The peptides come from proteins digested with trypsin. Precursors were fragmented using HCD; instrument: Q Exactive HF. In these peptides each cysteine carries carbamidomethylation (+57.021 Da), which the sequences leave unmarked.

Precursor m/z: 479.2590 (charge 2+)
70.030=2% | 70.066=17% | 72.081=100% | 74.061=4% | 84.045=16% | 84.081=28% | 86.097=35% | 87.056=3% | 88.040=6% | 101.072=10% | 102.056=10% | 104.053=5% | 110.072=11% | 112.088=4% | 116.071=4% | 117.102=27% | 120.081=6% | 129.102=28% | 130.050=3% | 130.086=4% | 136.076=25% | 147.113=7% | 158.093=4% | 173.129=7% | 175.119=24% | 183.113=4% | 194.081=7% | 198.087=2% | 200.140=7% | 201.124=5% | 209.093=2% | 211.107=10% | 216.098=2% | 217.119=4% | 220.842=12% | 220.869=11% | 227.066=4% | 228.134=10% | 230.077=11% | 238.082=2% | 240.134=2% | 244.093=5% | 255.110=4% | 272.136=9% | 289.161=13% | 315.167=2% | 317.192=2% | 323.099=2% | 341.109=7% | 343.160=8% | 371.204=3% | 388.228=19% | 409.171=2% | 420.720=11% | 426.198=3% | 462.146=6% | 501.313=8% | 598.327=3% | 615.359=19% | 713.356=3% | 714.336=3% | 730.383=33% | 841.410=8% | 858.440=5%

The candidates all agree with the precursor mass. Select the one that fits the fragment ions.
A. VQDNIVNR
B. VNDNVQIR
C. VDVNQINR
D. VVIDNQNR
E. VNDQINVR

A, i.e. VQDNIVNR. Counting the matched b and y ions gives 9 for A, 2 for B, 3 for C, 3 for D and 4 for E.

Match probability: 99%
Annotation: 72.081: imm V, 84.045: imm Q-NH3, 86.097: imm L/I, 87.056: imm N, 88.040: imm D, 101.072: imm Q, 112.088: imm R-NH3, 158.093: y1-NH3, 175.119: y1, 200.140: a2, 211.107: b2-NH3, 216.098: int QD-CO, 228.134: b2, 230.077: int DN, 244.093: int QD, 272.136: y2-NH3, 289.161: y2, 315.167: a3, 343.160: b3, 371.204: y3-NH3, 388.228: y3, 420.720: y7-H2O^2, 501.313: y4, 598.327: y5-NH3, 615.359: y5, 713.356: y6-NH3, 730.383: y6, 841.410: y7-NH3, 858.440: y7